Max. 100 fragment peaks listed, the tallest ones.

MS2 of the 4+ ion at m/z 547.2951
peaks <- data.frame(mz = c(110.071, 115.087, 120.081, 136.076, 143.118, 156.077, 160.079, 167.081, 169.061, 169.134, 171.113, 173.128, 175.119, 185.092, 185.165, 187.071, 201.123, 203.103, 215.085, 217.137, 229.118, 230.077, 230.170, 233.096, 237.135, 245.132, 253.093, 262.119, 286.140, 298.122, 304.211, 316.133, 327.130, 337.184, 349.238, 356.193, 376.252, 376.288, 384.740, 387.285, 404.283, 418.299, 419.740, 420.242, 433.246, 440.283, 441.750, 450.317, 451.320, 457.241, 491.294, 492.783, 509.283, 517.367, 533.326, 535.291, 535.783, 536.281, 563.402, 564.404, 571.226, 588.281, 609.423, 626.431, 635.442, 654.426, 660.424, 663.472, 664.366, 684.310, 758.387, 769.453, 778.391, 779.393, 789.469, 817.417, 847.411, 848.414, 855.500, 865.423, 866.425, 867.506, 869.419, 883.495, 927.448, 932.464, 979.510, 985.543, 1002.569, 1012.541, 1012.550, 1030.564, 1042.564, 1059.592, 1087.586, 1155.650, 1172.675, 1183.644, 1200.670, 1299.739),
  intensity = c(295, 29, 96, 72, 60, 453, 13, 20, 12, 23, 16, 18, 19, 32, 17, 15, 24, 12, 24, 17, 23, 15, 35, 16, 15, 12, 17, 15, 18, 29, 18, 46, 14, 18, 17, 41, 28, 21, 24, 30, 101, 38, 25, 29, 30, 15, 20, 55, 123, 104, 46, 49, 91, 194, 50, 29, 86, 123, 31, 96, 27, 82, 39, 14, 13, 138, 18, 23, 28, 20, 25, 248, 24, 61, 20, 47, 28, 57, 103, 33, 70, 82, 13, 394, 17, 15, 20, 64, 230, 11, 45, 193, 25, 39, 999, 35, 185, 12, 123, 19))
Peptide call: [TMTpro]-VIHDNFGIVEGLMTTVH (confident)
Mods: a TMTpro tag on the N-terminus; Error: -0.6 ppm; Explained intensity: 70%; Cleavages seen: 14 of 16; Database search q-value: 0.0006; Termini: one end was not made by the enzyme
Fragment annotation: 110.071 (Imm-H), 120.081 (Imm-F), 143.118 (internal GI-CO), 156.077 (y1), 169.061 (internal EG-H2O), 171.113 (internal GI), 173.128 (internal TV-CO), 185.092 (internal TT-H2O), 187.071 (internal EG), 201.123 (internal TV), 203.103 (internal TT), 215.085 (internal MT-H2O), 217.137 (internal LM-CO), 229.118 (internal VE), 230.077 (internal DN), 233.096 (internal MT), 237.135 (y2-H2O), 245.132 (internal LM), 253.093 (internal HD), 262.119 (internal NF), 286.140 (internal VEG), 356.193 (y3), 376.288 (a1), 404.283 (b1), 433.246 (b5-H2O++), 457.241 (y4), 517.367 (b2), 535.291 (b7-H2O++), 535.783 (b7-NH3++), 588.281 (y5), 626.431 (a3), 654.426 (b3), 758.387 (y7), 769.453 (b4), 855.500 (a5), 869.419 (y8-H2O), 883.495 (b5), 1002.569 (a6), 1012.550 (b6-H2O), 1030.564 (b6), 1059.592 (a7), 1087.586 (b7), 1172.675 (a8), 1183.644 (b8-NH3), 1200.670 (b8), 1299.739 (b9)

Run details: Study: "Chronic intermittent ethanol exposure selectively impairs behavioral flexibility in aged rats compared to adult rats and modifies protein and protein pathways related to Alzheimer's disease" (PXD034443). Taxon: Rattus norvegicus. Sample conditions: material: hippocampus; time: young adult (8 weeks old at start); tmt mix: ethanol gavage and water gavage rats; fraction: 7. Digestion of the proteins employed trypsin. Analysis was carried out on Q Exactive HF.